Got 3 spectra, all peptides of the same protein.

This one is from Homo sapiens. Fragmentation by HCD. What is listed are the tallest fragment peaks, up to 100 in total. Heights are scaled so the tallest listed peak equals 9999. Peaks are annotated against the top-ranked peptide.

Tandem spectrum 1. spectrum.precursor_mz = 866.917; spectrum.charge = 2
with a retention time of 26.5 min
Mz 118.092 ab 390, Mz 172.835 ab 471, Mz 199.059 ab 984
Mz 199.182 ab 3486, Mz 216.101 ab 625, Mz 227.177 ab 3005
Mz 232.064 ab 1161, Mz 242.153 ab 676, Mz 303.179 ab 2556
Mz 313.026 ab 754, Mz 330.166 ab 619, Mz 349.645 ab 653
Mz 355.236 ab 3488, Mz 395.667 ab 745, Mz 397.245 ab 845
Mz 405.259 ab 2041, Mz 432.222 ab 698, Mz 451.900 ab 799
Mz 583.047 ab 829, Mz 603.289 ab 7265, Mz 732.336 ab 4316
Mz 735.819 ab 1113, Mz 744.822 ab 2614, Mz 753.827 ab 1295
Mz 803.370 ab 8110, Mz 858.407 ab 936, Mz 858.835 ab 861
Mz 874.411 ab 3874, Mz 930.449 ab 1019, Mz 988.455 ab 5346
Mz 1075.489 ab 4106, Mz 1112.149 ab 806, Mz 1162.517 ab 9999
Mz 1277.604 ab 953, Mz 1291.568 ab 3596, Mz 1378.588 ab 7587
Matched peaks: 303.179 (y2), 432.222 (y3), 603.289 (y5), 732.336 (y6), 803.370 (y7), 874.411 (y8), 988.455 (y9), 1075.489 (y10), 1162.517 (y11), 1291.568 (y12), 1378.588 (y13), 753.827 (y14++), 227.177 (b2), 355.236 (b3), 930.449 (b9), 744.822 (y14-H2O++), 199.182 (a2), 858.407 (parent-NH3++), 216.101 (int. QS), 242.153 (int. LQ)
ID: LLQSESSNAAEGNEQR
Est. probability: 99%
Next best: -

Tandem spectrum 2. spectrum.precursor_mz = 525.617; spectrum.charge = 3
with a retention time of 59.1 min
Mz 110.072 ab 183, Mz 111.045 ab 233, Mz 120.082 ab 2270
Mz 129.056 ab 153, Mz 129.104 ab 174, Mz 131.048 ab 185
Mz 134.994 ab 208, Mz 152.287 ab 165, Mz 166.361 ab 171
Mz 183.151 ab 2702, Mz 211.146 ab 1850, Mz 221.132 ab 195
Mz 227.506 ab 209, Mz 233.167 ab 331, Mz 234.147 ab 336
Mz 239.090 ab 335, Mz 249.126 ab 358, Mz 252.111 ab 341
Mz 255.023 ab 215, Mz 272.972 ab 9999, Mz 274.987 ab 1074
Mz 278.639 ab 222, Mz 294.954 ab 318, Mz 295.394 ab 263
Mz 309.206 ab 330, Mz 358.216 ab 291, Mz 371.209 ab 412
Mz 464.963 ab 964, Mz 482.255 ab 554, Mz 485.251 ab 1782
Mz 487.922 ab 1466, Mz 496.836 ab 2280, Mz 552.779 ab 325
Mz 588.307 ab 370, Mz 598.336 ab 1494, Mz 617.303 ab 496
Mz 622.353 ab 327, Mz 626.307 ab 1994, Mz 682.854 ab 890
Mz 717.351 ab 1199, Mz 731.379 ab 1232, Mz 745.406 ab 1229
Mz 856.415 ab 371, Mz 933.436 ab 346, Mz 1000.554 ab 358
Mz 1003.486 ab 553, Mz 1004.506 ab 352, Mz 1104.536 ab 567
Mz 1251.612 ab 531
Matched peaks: 234.147 (y2), 371.209 (y3), 485.251 (y4), 598.336 (y5), 745.406 (y6), 1003.486 (y8), 1104.536 (y9), 552.779 (y9++), 1251.612 (y10), 626.307 (y10++), 682.854 (y11++), 731.379 (y12++), 487.922 (y12+++), 211.146 (b2), 129.104 (y1-H2O), 617.303 (y10-H2O++), 183.151 (a2), 221.132 (int. FT-CO), 249.126 (int. FT), 252.111 (int. NH), 358.216 (int. PIF), 588.307 (int. PIFTE), 717.351 (int. PIFTEE), 110.072 (Imm-H), 120.082 (Imm-F)
ID: IPIFTEEFLNHSK
Est. probability: 99%
Next best: -

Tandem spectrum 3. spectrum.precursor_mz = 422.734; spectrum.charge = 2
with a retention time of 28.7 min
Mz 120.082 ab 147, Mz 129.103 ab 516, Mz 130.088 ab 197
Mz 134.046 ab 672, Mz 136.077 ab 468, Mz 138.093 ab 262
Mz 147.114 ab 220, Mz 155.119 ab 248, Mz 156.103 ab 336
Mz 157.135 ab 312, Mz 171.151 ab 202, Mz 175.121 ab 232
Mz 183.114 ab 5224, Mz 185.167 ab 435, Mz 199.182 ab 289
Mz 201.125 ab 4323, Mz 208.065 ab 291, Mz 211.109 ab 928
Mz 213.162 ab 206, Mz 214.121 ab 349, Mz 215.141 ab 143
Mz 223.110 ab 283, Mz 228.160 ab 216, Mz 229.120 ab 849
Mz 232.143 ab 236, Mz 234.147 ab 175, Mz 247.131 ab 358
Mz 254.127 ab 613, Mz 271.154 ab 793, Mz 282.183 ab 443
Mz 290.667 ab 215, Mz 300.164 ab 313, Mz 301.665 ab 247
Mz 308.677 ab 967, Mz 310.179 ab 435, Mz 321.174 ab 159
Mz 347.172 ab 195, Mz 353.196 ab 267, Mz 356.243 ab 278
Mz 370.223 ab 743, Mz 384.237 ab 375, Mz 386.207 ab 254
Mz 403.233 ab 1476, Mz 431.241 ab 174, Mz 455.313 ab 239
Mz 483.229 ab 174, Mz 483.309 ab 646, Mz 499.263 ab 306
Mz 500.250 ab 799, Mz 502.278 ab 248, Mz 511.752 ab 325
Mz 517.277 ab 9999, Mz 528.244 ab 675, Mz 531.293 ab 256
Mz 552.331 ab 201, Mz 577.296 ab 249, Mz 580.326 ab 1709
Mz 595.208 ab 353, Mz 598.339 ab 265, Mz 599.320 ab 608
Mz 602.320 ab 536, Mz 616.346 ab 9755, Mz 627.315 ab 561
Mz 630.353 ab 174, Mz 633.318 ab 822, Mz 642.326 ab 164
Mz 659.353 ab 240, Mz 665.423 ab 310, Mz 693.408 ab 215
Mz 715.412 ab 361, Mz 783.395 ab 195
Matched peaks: 134.046 (y1), 247.131 (y2), 403.233 (y3), 517.277 (y4), 616.346 (y5), 308.677 (y5++), 715.412 (y6), 229.120 (b2), 598.339 (b5), 386.207 (y3-NH3), 499.263 (y4-H2O), 500.250 (y4-NH3), 599.320 (y5-NH3), 300.164 (y5-NH3++), 211.109 (b2-H2O), 310.179 (b3-H2O), 580.326 (b5-H2O), 290.667 (b5-H2O++), 693.408 (b6-H2O), 201.125 (a2), 214.121 (int. VN), 271.154 (int. NR), 370.223 (int. VNR), 384.237 (int. NRL), 483.309 (int. VNRL)
ID: EVVNRLD
Est. probability: 99%
Next best: -

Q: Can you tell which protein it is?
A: High mobility group protein 20A (HMG20A, Q9NP66).

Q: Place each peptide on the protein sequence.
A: LLQSESSNAAEGNEQR (60-75), IPIFTEEFLNHSK (218-230), EVVNRLD (340-346).

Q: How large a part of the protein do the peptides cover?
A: The peptides cover 36 of the 347 residues, i.e. 10%.